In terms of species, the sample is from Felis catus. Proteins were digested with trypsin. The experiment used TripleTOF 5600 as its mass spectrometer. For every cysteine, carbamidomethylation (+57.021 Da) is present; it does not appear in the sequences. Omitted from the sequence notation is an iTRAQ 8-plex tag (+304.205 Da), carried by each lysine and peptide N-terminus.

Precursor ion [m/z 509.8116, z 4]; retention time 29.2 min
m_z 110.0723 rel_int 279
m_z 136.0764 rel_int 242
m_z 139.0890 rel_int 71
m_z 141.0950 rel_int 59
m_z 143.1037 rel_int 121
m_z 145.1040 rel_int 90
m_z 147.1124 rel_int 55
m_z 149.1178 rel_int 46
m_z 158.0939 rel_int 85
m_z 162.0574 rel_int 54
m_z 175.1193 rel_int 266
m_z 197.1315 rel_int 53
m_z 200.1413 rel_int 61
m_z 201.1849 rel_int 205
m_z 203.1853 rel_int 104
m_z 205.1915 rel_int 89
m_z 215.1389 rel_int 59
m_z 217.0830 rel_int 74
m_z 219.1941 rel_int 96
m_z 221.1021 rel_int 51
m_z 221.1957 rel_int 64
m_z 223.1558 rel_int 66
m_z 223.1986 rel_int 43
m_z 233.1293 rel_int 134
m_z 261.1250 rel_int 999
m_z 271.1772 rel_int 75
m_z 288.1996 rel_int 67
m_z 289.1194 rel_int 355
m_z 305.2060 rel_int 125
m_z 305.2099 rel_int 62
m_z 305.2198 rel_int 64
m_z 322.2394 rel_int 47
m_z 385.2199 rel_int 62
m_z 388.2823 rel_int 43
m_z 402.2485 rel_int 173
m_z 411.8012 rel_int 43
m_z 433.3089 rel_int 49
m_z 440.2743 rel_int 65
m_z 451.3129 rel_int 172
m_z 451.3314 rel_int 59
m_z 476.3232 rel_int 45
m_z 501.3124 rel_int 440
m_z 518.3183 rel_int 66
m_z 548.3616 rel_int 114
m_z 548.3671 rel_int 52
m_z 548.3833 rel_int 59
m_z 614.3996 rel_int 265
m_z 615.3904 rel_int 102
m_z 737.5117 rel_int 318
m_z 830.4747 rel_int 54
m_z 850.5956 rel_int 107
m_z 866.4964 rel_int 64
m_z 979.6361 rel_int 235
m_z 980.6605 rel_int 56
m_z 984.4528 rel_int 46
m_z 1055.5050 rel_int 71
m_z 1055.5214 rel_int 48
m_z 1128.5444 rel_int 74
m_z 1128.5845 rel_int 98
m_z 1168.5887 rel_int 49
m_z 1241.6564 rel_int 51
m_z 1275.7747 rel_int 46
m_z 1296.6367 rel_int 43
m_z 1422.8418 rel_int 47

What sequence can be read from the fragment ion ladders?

The neutral mass of the precursor (m/z 509.8116, 4+) is 2035.217 Da.

Here is the y series, read from the C-terminus and starting from water plus a proton (19.018):
y1 175.1193: +156.1015 = R
y2 288.1996: +113.0803 = L/I
y3 402.2485: +114.0489 = N
y4 501.3124: +99.0639 = V
y5 614.3996: +113.0872 = L/I
y7 830.4747: +216.0751 = a gap (could be D + T, or E + S, in either order)
From: last y ion; to: whole peptide (MH+); difference: 1205.75 = a stretch of undetermined residues

b fragments, read from the N-terminus, starting with one proton (1.007):
b1 737.5117: +736.5044 = K(+304.21) with the terminal +304.21
b2 850.5956: +113.0839 = L/I
b3 979.6361: +129.0405 = E
b(n) 1422.8418: +443.2057 = a stretch of undetermined residues

Across the two ladders, b 979.6361 to the complement of y 830.4747: 227.12 = a gap (could be A + R, or L/I + N, or Q + V, in either order)

These steps get as far as KLE<gap 227.12><gap 216.0751>LVNLR, leaving the gaps open. Read L as L or I.

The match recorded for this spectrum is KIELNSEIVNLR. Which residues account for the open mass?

LN weighs 227.127, for the gap of 227.12.
SE weighs 216.075, for the gap of 216.0751.
Total: 2035.225 Da calculated, 2035.217 Da from the precursor.

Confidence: very strong
What each peak is:
158.0939  y1-NH3
175.1193  y1
271.1772  y2-NH3
288.1996  y2
305.2099  whole tag
385.2199  y3-NH3
402.2485  y3
501.3124  y4
614.3996  y5
737.5117  b1
830.4747  y7
850.5956  b2
866.4964  b10-NH3^2
979.6361  b3
1275.7747  b6-H2O
1422.8418  b7